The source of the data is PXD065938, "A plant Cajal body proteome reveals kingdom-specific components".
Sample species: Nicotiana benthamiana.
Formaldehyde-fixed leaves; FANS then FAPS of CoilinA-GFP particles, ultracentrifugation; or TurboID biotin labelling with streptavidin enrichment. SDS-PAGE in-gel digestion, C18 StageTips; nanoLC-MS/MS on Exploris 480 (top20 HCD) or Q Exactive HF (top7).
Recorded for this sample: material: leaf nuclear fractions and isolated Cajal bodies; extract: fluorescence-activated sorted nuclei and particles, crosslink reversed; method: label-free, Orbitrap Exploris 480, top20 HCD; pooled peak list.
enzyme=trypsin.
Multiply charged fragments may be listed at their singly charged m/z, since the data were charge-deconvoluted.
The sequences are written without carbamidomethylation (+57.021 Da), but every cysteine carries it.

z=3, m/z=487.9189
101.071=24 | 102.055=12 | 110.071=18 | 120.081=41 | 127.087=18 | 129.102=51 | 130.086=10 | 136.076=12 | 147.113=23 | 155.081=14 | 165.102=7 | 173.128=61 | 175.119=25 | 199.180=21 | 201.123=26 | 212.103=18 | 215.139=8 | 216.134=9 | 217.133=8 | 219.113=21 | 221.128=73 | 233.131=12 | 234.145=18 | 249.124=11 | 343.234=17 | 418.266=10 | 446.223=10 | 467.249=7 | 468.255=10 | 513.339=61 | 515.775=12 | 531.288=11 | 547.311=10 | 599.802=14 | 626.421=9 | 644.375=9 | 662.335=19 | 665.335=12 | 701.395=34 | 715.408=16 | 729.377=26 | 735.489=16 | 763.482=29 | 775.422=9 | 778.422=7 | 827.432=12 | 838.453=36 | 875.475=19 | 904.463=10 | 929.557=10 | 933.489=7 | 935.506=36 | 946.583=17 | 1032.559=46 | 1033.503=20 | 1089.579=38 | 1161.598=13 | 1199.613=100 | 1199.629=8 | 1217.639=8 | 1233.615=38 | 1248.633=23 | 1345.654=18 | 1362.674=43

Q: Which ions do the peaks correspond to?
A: 102.055 (E immonium), 129.102 (y1-H2O), 130.086 (y1-NH3), 147.113 (y1), 201.123 (y4-NH3++), 216.134 (y2-H2O), 234.145 (y2), 418.266 (y4), 547.311 (y5), 662.335 (y6), 775.422 (y7), 904.463 (y8), 1033.503 (y9), 1161.598 (y10), 1248.633 (y11), 1345.654 (y12-NH3), 1362.674 (y12)

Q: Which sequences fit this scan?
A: VNSKEELDEALSK
Chance of being right: 99%

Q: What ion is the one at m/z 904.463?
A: m/z 904.463 is identified as y8, representing the last 8 residues (ELDEALSK), charge 1+.

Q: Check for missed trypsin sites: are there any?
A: 1 in total, after K4.

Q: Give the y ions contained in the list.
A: y1, y2, y4, y5, y6, y7, y8, y9, y10, y11 and y12.

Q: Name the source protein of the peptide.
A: Thioredoxin-like protein CDSP32, chloroplastic (LOC104220822, A0A1U7VUN9, Nicotiana sylvestris), residues 71 to 83; number of other genes with the same peptide: 1.